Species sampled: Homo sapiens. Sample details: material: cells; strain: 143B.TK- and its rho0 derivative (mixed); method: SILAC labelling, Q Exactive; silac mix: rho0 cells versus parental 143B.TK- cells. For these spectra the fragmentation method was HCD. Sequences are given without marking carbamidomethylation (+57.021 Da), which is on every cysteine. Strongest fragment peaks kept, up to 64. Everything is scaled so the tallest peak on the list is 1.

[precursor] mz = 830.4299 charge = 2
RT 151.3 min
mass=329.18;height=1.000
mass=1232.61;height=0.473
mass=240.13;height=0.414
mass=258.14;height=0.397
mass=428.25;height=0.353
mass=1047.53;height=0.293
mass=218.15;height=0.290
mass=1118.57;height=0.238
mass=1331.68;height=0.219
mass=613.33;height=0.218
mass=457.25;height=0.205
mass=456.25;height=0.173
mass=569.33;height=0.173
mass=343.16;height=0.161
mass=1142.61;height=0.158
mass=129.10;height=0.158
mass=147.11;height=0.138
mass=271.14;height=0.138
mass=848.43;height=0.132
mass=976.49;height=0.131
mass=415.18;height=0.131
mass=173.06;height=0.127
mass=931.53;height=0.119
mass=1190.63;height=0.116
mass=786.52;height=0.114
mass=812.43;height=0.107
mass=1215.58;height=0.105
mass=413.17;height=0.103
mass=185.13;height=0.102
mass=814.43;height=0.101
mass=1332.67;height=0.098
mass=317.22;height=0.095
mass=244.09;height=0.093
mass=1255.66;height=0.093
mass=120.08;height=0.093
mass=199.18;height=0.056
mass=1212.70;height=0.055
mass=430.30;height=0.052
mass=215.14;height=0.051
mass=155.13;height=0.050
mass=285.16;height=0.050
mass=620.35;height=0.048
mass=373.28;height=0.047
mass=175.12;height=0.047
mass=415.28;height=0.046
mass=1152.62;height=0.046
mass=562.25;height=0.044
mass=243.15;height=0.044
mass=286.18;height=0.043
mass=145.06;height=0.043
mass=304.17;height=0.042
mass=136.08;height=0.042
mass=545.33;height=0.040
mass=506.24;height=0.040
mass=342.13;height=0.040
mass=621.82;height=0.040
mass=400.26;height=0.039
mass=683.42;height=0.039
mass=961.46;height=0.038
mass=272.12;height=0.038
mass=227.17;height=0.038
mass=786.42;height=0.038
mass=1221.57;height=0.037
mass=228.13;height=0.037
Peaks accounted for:
129.10	y1-H2O
145.06	b1
147.11	y1
185.13	LA internal
218.15	y2
240.13	b2-H2O
244.09	QD internal
258.14	b2
271.14	AAQ internal
285.16	AVN internal
317.22	y3
329.18	b3
400.26	a4
428.25	b4
430.30	y4
545.33	y5
613.33	b6
812.43	b8
848.43	y8
976.49	y9
1047.53	y10
1118.57	y11
1215.58	y12-NH3
1232.61	y12
1331.68	y13
Hits: {"[+43.0058]-TLAVNAAQDSTDLVAK": "99%"}
Modified residues: carbamylation on the N-terminus; Precursor error: -1.4 ppm; From protein: T-complex protein 1 subunit alpha (TCP1, P17987); Residues: 451-466; Neutral mass: 1658.845 Da; Order not fixed by the main ion series: D9-T11